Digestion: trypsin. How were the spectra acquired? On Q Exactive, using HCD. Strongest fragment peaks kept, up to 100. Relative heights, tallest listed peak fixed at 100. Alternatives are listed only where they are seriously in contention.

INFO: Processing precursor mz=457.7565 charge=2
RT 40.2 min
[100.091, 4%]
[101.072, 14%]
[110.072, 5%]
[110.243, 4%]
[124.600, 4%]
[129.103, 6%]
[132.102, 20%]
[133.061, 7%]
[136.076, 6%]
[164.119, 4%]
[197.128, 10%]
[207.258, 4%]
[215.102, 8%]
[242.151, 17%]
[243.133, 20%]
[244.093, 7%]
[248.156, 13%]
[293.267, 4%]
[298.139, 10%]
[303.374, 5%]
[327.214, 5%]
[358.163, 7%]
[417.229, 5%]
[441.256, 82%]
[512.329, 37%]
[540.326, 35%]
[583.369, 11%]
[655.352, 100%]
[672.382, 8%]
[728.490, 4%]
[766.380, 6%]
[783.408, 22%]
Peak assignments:
101.072: imm(Q)
132.102: y1
215.102: VD internal
242.151: y2-H2O
243.133: y2-NH3
244.093: DQ internal
327.214: b3
358.163: y3-NH3
441.256: b4
512.329: a5
540.326: b5
655.352: b6
766.380: b7-NH3
783.408: b7
First choice: RGLNVDQL
Certainty: 0.99
Modifications: none | Molecular formula: C38H67N13O13 | Theoretical neutral mass: 913.4981 Da | Source protein: Signal transducer and activator of transcription 1-alpha/beta (STAT1, P42224) | Protein positions: 512-519 | Measured neutral mass: 913.498 Da | Specificity: one end was not made by the enzyme